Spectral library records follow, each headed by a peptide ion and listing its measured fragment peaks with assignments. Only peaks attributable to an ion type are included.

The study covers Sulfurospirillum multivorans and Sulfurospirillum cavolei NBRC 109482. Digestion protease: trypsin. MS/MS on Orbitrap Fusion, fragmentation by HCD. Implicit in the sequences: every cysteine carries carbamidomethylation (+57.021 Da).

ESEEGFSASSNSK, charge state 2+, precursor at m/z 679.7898
peak(884.411, 10000) = y9+
peak(522.252, 4495) = y5+
peak(593.289, 4042) = y6+
peak(328.113, 3826) = b3-H2O+
peak(1013.454, 3685) = y10+
peak(827.390, 3440) = y8+
peak(199.071, 3211) = b2-H2O+
peak(259.092, 2363) = int. EE
peak(435.219, 2004) = y4+
peak(102.055, 1928) = a1+
peak(241.082, 1909) = int. EE-H2O
peak(217.082, 1828) = b2+
peak(298.103, 1604) = int. EEG-H2O
peak(514.177, 1522) = b5-H2O+
peak(129.102, 1467) = y1-H2O+
peak(189.087, 1404) = a2+
peak(348.187, 1350) = y3+
peak(316.113, 1283) = int. EEG
peak(1142.498, 1279) = y11+
peak(120.081, 1245) = imm F
peak(346.124, 1238) = b3+
peak(234.145, 1184) = y2+
peak(457.156, 1092) = b4-H2O+
peak(995.444, 1054) = y10-H2O+
peak(866.398, 687) = y9-H2O+
peak(147.113, 549) = y1+
peak(662.311, 460) = y7-H2O+
peak(331.161, 374) = y3-NH3+
peak(187.071, 355) = int. EG
peak(231.097, 337) = int. EE-CO
peak(1124.487, 329) = y11-H2O+
peak(1229.529, 323) = y12+
peak(663.294, 312) = y7-NH3+
peak(504.241, 301) = y5-H2O+
peak(418.192, 283) = y4-NH3+
peak(475.167, 273) = b4+
Assignment confidence: firm

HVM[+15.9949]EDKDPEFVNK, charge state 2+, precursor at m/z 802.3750
peak(733.389, 10000) = y6+
peak(770.376, 8615) = p-CH4SO++
peak(237.135, 8079) = b2+
peak(209.140, 6945) = a2+
peak(261.156, 6477) = y2+
peak(871.362, 5227) = b7+
peak(129.102, 2753) = y1-H2O+
peak(1303.618, 2739) = y11-CH4SO+
peak(110.071, 2597) = imm H
peak(1367.617, 2393) = y11+
peak(360.224, 2160) = y3+
peak(807.364, 2125) = b7-CH4SO+
peak(853.352, 2102) = b7-H2O+
peak(793.865, 1953) = p-NH3++
peak(672.301, 1914) = b11++
peak(507.293, 1888) = y4+
peak(622.766, 1772) = b10++
peak(1343.595, 1740) = b11+
peak(628.240, 1476) = b5+
peak(793.369, 1429) = p-H2O++
peak(244.129, 1351) = y2-NH3+
peak(733.845, 1334) = y12++
peak(1279.596, 1313) = b11-CH4SO+
peak(374.171, 1283) = int. PEF
peak(684.312, 1079) = y11++
peak(976.510, 1058) = y8+
peak(147.113, 1024) = y1+
peak(729.323, 985) = b12++
peak(227.103, 969) = int. PE
peak(1180.527, 949) = b10-CH4SO+
peak(848.415, 922) = y7+
peak(1220.581, 857) = y10+
peak(1244.527, 816) = b10+
peak(513.213, 804) = b4+
peak(756.335, 798) = b6+
peak(564.241, 795) = b5-CH4SO+
peak(473.239, 780) = int. PEFV
peak(1091.538, 772) = y9+
peak(738.326, 771) = b6-H2O+
peak(1097.458, 744) = b9+
peak(716.363, 699) = y6-NH3+
peak(366.159, 635) = b3-H2O+
peak(549.232, 634) = b9++
peak(702.346, 548) = y12-CH4SO++ M+1
peak(120.081, 512) = imm F
peak(720.809, 512) = b12-NH3++
peak(243.145, 505) = y2-H2O+
peak(692.338, 500) = b6-CH4SO+
peak(1033.460, 483) = b9-CH4SO+
peak(130.086, 475) = y1-NH3+
peak(701.846, 459) = y12-CH4SO++
Assignment confidence: firm

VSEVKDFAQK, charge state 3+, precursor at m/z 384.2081
peak(129.102, 10000) = y1-H2O+
peak(217.082, 6699) = int. SE
peak(189.087, 4792) = int. SE-CO
peak(608.305, 4236) = y5+
peak(736.400, 4014) = y6+
peak(147.113, 3218) = y1+
peak(130.086, 2642) = y1-NH3+
peak(258.145, 2435) = y2-NH3+
peak(493.277, 2147) = y4+
peak(835.469, 1998) = y7+
peak(159.113, 1793) = a2+
peak(346.209, 1461) = y3+
peak(526.275, 1407) = y9++
peak(462.235, 1357) = int. KDFA
peak(257.161, 1273) = y2-H2O+
peak(263.103, 1175) = int. DF
peak(418.237, 1138) = y7++
peak(334.140, 1115) = int. DFA
peak(275.171, 1010) = y2+
peak(228.171, 903) = int. VK
peak(473.754, 884) = y8-H2O++
peak(368.703, 836) = y6++
peak(591.277, 809) = y5-NH3+
peak(187.108, 729) = b2+
peak(244.129, 717) = int. KD
peak(590.294, 681) = y5-H2O+
peak(719.371, 636) = y6-NH3+
peak(316.150, 630) = b3+
peak(235.108, 559) = int. DF-CO
peak(360.190, 553) = y6-NH3++
peak(343.198, 527) = int. VKD
peak(200.103, 491) = int. AQ
peak(391.198, 414) = int. KDF
peak(476.251, 413) = y4-NH3+
peak(298.140, 371) = b3-H2O+
peak(199.071, 369) = int. SE-H2O
peak(818.441, 339) = y7-NH3+
Assignment confidence: firm

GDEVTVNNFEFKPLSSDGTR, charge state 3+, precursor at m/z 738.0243
peak(832.418, 10000) = y8+
peak(906.451, 8582) = y16++
peak(302.098, 6202) = b3+
peak(173.056, 4812) = b2+
peak(806.393, 4566) = y14++
peak(855.927, 3389) = y15++
peak(333.188, 2609) = y3+
peak(201.124, 1919) = int. VT
peak(1107.581, 1782) = y10+
peak(955.985, 1688) = y17++
peak(960.513, 1625) = y9+
peak(120.081, 1252) = imm F
peak(1236.625, 1236) = y11+
peak(749.372, 1203) = y13++
peak(622.280, 1171) = y6+
peak(173.129, 1143) = int. VT-CO
peak(373.172, 982) = a4+
peak(145.061, 964) = a2+
peak(229.118, 933) = int. EV
peak(401.167, 859) = b4+
peak(245.077, 819) = int. DE
peak(183.113, 761) = int. VT-H2O
peak(484.204, 750) = b5-H2O+
peak(692.350, 725) = y12++
peak(274.103, 708) = a3+
peak(897.942, 695) = y16-NH3++
peak(276.171, 680) = int. FK
peak(505.206, 680) = int. NNFE
peak(797.881, 663) = y14-NH3++
Assignment confidence: firm

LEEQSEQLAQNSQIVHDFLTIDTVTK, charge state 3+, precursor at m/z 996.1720
peak(1015.532, 10000) = y18++
peak(243.134, 7241) = b2+
peak(1072.075, 5918) = y19++
peak(1244.142, 5503) = y22++
peak(215.139, 5215) = a2+
peak(1136.103, 3105) = y20++
peak(1127.593, 3091) = y20-NH3++
peak(915.984, 3086) = y16++
peak(248.161, 2974) = y2+
peak(372.176, 2842) = b3+
peak(971.503, 2720) = y17-NH3++
peak(448.277, 2637) = y4+
peak(240.098, 2627) = int. EQ-H2O
peak(258.108, 2532) = int. EQ
peak(1200.623, 2527) = y21++
peak(1289.678, 2515) = y11+
peak(980.014, 2502) = y17++
peak(147.113, 2449) = y1+
peak(563.304, 2281) = y5+
peak(345.141, 1843) = int. EQS
peak(1235.636, 1821) = y22-NH3++
peak(129.102, 1804) = y1-H2O+
peak(1388.745, 1655) = y12+
peak(858.964, 1633) = y15++
peak(327.130, 1602) = int. EQS-H2O
peak(500.235, 1532) = b4+
peak(1152.618, 1447) = y10+
peak(1299.666, 1440) = y23-NH3++
peak(1007.021, 1368) = y18-NH3++
peak(844.371, 1354) = b7+
peak(1372.693, 1348) = y24++
peak(1037.589, 1289) = y9+
peak(587.267, 1265) = b5+
peak(314.146, 1245) = int. AQN
peak(777.436, 1226) = y7+
peak(645.341, 1177) = y11++
Assignment confidence: firm

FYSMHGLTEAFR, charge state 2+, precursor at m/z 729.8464
peak(793.421, 10000) = y7+
peak(930.480, 5708) = y8+
peak(465.744, 5576) = y8++
peak(1148.553, 3647) = y10+
peak(283.144, 3406) = a2+
peak(574.780, 2917) = y10++
peak(398.171, 2710) = b3+
peak(136.076, 2649) = imm Y
peak(311.139, 1910) = b2+
peak(110.071, 1892) = imm H
peak(120.081, 1837) = imm F
peak(656.312, 1799) = y11++
peak(623.316, 1749) = y5+
peak(380.161, 1593) = b3-H2O+
peak(736.400, 1531) = y6+
peak(638.276, 1427) = a5+
peak(1061.521, 1317) = y9+
peak(393.225, 1237) = y3+
peak(175.119, 1232) = y1+
peak(720.841, 938) = p-H2O++
peak(531.264, 886) = y9++
peak(666.272, 806) = b5+
peak(356.139, 584) = int. SMH
peak(269.107, 532) = int. MH
peak(522.268, 500) = y4+
peak(723.294, 468) = b6+
peak(565.775, 439) = y10-H2O++
peak(195.088, 332) = int. HG
peak(338.128, 330) = int. SMH-H2O
peak(836.377, 315) = b7+
peak(1137.506, 292) = b10+
peak(322.187, 267) = y2+
peak(305.161, 264) = y2-NH3+
peak(143.118, 252) = int. GL-CO
peak(647.307, 245) = y11-H2O++
peak(251.103, 236) = int. YS
peak(1066.467, 234) = b9+
peak(456.739, 230) = y8-H2O++
peak(413.161, 227) = int. SMHG
peak(171.113, 222) = int. GL
peak(913.455, 217) = y8-NH3+
peak(1311.615, 197) = y11+
peak(158.092, 190) = y1-NH3+
peak(519.203, 189) = int. YSMH
Assignment confidence: firm